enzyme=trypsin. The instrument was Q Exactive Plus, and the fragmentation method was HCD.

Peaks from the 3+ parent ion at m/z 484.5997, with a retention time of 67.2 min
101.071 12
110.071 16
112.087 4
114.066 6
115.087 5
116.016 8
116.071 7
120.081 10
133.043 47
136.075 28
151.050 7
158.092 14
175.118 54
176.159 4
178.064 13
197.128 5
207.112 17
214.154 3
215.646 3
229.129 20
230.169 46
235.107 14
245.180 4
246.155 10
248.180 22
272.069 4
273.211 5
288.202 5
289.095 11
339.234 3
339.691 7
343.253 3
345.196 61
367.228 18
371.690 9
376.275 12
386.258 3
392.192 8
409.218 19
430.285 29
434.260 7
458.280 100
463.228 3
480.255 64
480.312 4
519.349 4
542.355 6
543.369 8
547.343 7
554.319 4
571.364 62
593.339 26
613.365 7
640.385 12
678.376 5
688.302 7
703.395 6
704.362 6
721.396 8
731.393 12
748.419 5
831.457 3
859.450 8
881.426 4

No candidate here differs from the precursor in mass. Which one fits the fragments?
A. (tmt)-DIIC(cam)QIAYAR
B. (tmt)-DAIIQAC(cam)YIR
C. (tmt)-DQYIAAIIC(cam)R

(tmt)-DIIC(cam)QIAYAR, listed as A. How many b and y ions does each candidate match? 12 for A, 3 for B and 3 for C.

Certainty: 0.99
What each peak is:
175.118 → y1
246.155 → y2
409.218 → y3
480.255 → y4
593.339 → y5
721.396 → y6
881.426 → y7
345.196 → b1
458.280 → b2
571.364 → b3
731.393 → b4
859.450 → b5
158.092 → y1-17
229.129 → y2-17
392.192 → y3-17
463.228 → y4-17
430.285 → a2
543.369 → a3
703.395 → a4
831.457 → a5
207.112 → int(AY-28)
235.107 → int(AY)
289.095 → int(C(cam)Q)
101.071 → imm(Q)
112.087 → imm(R-17)
133.043 → imm(C(cam))
136.075 → imm(Y)
230.169 → tag ion